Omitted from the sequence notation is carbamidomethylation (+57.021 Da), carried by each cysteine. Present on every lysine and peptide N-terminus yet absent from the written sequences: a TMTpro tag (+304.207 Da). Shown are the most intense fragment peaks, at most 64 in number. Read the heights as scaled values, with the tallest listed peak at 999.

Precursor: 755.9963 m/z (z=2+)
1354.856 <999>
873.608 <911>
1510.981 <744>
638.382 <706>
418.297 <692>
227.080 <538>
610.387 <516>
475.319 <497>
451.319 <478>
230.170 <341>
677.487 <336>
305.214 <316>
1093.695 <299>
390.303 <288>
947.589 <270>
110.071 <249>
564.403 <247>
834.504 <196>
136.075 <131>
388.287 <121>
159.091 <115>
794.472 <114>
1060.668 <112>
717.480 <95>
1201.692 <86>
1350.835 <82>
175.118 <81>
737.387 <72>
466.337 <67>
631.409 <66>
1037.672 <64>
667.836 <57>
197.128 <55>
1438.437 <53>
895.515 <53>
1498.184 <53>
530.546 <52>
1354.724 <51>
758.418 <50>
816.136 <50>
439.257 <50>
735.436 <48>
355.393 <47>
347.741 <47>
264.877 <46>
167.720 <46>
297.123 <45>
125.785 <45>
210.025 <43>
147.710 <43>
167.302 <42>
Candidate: IGYPVLIK
Probability correct: 0.99
Other possibilities: -
Molecular formula: C61[13C]14H125N11[15N]4O16
Theoretical neutral mass: 1509.9780 Da
Explained intensity: 63%
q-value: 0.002
Fragment ions: 136.08 is imm(Y) | 197.13 is PV internal | 305.21 is whole tag | 390.30 is a1 | 418.30 is b1 | 451.32 is y1 | 475.32 is b2 | 564.40 is y2 | 610.39 is a3 | 638.38 is b3 | 677.49 is y3 | 735.44 is b4 | 834.50 is b5 | 873.61 is y5 | 947.59 is b6 | 1060.67 is b7 | 1093.70 is y7 | 1510.98 is precursor

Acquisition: Proteins were cut into peptides with trypsin. The instrument was Orbitrap Exploris 480. Peaks come from MaxQuant's processed lists, in which most multiply charged fragments are given as 1+.